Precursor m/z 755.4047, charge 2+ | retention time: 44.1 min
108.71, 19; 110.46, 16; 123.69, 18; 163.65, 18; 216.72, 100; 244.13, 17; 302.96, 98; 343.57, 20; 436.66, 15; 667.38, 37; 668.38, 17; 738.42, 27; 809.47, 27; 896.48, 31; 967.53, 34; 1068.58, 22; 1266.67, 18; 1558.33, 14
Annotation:
667.38,y6
738.42,y7
809.47,y8
896.48,y9
967.53,y10
1068.58,y11
1266.67,y13
244.13,b3
Peptide call: TAAPTTASAAPQGPLR, 90%
Modified residues: none | Theoretical neutral mass: 1508.7947 Da | Matched intensity: 39% | Cleavages seen: 7 of 15 | Organism: Homo sapiens | Neutral mass: 1508.795 Da | Order taken from the database: T1-A3, P4-T5, P11-R16

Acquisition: The sample under study is from Homo sapiens. Sample conditions: strain: HEK293; material: cells; extract: FLAG immunoprecipitation. The peptides come from proteins digested with trypsin. Acquisition details: instrument Q Exactive HF, fragmentation HCD.